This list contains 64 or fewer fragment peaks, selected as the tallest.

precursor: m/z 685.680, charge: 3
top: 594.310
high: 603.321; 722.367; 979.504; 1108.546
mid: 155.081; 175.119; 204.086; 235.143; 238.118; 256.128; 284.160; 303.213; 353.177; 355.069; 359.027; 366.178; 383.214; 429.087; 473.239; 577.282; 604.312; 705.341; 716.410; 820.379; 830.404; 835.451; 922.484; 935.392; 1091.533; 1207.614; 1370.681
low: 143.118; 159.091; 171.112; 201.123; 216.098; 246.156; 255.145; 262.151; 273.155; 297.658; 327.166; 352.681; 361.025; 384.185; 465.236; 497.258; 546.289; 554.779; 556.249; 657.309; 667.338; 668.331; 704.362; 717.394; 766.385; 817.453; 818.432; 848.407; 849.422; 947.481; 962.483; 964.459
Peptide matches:
#1 GPTQSTLYVEGSLQPNHAR: 0.99
Modified residues: none
Formula: C88H139N27O30
Theoretical neutral mass: 2054.0181 Da
Matched intensity: 67%
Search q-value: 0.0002
Protein: GRAAL2 protein (teq, Q9BI19)
Residues: 1622-1640
Taxon: Drosophila melanogaster
Order not shown by the fragments: G1-P2, S5-L7
Peak identities: 594.310 [y5]; 1108.546 [y10]; 979.504 [y9]; 722.367 [y6]; 604.312 [y11 2+]; 1207.614 [y11]; 175.119 [y1]; 835.451 [y7]; 1370.681 [y12]; 705.341 [y6-NH3]; 256.128 [b3]; 155.081 [b2]; 577.282 [y5-NH3]; 922.484 [y8]; 238.118 [b3-H2O]; 830.404 [b8-H2O]; 353.177 [y6-NH3 2+]; 383.214 [y3]; 366.178 [b4-H2O]; 327.166 [int PTQ]; 848.407 [b8]; 497.258 [y4]; 246.156 [y2]; 297.658 [y5 2+]; 962.483 [y9-NH3]; 947.481 [b9]; 384.185 [b4]; 667.338 [b7-H2O]; 818.432 [y7-NH3]; 201.123 [int SL]; 465.236 [int STLY]; 554.779 [y10 2+]; 216.098 [int QS]

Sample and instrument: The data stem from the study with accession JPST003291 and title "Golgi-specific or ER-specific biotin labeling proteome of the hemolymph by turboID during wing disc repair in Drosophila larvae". Sample from Drosophila melanogaster. Experimental condition: material: larval hemolymph; genotype: fat body Mgat2-V5-TurboID (Golgi-targeted); treatment: wing disc ablation. The enzyme used for digestion was trypsin. Acquisition: HCD on Q Exactive.